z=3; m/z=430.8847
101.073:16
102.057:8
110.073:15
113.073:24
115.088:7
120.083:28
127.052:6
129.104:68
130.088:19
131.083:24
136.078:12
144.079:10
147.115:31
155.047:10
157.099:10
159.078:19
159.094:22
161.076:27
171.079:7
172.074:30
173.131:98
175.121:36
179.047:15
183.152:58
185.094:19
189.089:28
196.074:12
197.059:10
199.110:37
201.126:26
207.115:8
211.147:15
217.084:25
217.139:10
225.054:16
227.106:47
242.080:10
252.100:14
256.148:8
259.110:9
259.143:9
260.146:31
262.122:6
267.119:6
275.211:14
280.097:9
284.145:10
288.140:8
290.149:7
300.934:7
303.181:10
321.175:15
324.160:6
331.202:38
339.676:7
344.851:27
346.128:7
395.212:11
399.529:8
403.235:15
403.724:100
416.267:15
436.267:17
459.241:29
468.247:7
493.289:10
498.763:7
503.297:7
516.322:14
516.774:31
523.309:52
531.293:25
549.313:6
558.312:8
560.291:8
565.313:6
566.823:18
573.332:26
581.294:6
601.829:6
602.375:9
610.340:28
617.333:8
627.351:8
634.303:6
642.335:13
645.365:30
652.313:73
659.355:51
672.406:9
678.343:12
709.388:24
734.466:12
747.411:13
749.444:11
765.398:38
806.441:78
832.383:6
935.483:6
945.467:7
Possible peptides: {"NGSPEPWGYRK": 0.99}
Elemental formula: C58H83N17O17
Theoretical neutral mass: 1289.6153 Da
Mass error: +13.1 ppm
Intensity explained: 31%
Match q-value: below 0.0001
Precursor neutral mass: 1289.632 Da
Residues whose order the peaks leave open: N1-G2, G8-R10
Labelled peaks: y6^2 = 403.724 | y6 = 806.441 | y1-H2O = 129.104 | y4 = 523.309 | y8^2 = 516.774 | y1 = 147.115 | b2 = 172.074 | y7-H2O^2 = 459.241 | y8^3 = 344.851 | y5 = 709.388 | Imm-W = 159.094 | y1-NH3 = 130.088 | Imm-Y = 136.078 | y6-NH3^2 = 395.212 | a2 = 144.079 | b2-NH3 = 155.047 | b3-NH3 = 242.080 | b3 = 259.110 | y9^2 = 560.291 | Imm-E = 102.057 | y7^2 = 468.247 | y7 = 935.483 | int(PEP) = 324.160

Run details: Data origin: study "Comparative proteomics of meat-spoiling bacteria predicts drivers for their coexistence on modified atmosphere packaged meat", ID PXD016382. The digest was prepared with trypsin. Measured on Q Exactive HF-X (HCD).